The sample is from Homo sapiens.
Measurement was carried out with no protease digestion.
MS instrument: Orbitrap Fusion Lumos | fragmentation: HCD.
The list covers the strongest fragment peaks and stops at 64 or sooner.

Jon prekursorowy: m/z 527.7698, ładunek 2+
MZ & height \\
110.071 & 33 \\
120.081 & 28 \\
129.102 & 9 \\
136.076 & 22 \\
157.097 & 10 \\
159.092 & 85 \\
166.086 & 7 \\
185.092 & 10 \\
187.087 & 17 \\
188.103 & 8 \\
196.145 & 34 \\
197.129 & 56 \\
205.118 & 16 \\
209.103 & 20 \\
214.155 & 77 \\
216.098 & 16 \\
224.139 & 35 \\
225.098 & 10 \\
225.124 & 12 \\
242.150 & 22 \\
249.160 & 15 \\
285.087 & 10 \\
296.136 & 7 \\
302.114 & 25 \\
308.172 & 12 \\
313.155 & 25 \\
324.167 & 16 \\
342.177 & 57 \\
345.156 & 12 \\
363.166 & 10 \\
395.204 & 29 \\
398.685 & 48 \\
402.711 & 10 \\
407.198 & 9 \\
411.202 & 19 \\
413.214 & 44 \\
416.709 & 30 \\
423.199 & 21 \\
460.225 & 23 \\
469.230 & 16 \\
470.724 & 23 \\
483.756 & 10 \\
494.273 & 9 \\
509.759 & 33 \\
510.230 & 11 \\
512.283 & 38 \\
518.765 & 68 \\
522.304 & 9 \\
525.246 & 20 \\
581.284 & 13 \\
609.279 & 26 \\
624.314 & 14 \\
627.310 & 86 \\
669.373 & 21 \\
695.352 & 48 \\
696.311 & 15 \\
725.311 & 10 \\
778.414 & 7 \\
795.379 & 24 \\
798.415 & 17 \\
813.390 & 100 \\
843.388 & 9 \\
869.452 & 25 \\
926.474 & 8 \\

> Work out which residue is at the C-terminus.
That is valine (V).

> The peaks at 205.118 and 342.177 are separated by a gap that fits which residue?
The step is 137.059; histidine (H) has residue mass 137.059 and matches it.

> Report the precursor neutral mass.
That works out to 1053.525 Da: (m/z − 1.00728) × 2.

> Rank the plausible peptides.
QLWDVAHSV
ID confidence: 99%

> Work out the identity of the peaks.
| m/z | ion |
|---|---|
| 813.390 | y7 |
| 627.310 | y6 |
| 159.092 | imm W |
| 214.155 | a2 |
| 518.765 | parent-H2O^2 |
| 342.177 | y3 |
| 695.352 | b6-H2O |
| 413.214 | y4 |
| 512.283 | y5 |
| 224.139 | b2-H2O |
| 110.071 | imm H |
| 416.709 | b7-H2O^2 |
| 395.204 | y4-H2O |
| 302.114 | int. WD |
| 795.379 | y7-H2O |
| 460.225 | b8-H2O^2 |
| 242.150 | b2 |
| 423.199 | int. DVAH |
| 525.246 | b4-H2O |
| 209.103 | int. AH |
| 411.202 | b3-NH3 |
| 324.167 | y3-H2O |
| 205.118 | y2 |
| 469.230 | b8^2 |
| 624.314 | b5-H2O |
| 225.124 | b2-NH3 |
| 308.172 | int. VAH |
| 225.098 | int. HS |
| 494.273 | y5-H2O |
| 407.198 | y7^2 |
| 926.474 | y8 |
| 296.136 | int. AHS |

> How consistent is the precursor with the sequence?
Calculated m/z: 527.7694; error: +0.7 ppm.

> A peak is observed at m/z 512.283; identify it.
The ion y5 gives the peak at m/z 512.283; it corresponds to the last 5 residues (VAHSV), charge 1+.

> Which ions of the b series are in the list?
b2 and b8.

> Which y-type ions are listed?
y2, y3, y4, y5, y6, y7 and y8.